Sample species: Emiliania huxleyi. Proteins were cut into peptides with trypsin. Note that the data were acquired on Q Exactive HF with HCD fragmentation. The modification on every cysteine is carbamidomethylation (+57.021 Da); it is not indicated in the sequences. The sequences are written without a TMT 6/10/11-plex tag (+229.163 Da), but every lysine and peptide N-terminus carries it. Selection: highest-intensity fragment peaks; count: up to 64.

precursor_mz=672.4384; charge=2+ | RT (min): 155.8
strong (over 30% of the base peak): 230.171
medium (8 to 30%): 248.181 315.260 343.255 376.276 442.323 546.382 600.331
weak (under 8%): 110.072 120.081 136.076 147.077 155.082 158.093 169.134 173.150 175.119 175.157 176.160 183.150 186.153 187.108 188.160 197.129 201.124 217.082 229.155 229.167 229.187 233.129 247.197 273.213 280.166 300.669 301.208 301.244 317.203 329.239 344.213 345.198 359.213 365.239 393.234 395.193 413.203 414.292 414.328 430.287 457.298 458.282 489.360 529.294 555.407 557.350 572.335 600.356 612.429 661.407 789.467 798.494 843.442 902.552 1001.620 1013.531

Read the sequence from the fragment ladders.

The neutral mass is 1342.862 Da for the 2+ precursor at m/z 672.4384.

y ions, from the C-terminus, starting at water plus a proton (19.018):
y1 376.276: +357.258 = K(+229.16)
y2 489.360: +113.084 = L/I
y3 546.382: +57.022 = G
y4 661.407: +115.025 = D
y? 789.467: +128.060 = a gap that could be Q, or A + G
y? 902.552: +113.085 = L/I
y? 1001.620: +99.068 = V
Step from the last y ion to MH+: 342.25 = L/I with the terminal +229.16

b series from the N-terminal end, starting value H+ (1.007):
b1 343.255: +342.248 = L/I with the terminal +229.16
b2 442.323: +99.068 = V
b3 555.407: +113.084 = L/I
b4 612.429: +57.022 = G
b? 798.494: +186.065 = a gap that could be W, or A + D, or E + G
What remains between the final b ion and the whole peptide (MH+, less water)? 527.36 = an unread stretch

b 612.429 plus y 661.407 differs from the neutral mass plus two protons by 71.04 = A

Peptide match LVIGADGLK; calc. mass 1342.859 Da. The masses do not tell L from I, so that choice is not read from the ladders.

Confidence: 0.99
Peak labels: 230.171 (whole tag), 315.260 (a(1)), 343.255 (b(1)), 376.276 (y(1)), 414.328 (a(2)), 442.323 (b(2)), 489.360 (y(2)), 546.382 (y(3)), 555.407 (b(3)), 612.429 (b(4)), 661.407 (y(4)), 789.467 (y(6)), 798.494 (b(6)), 902.552 (y(7)), 1001.620 (y(8))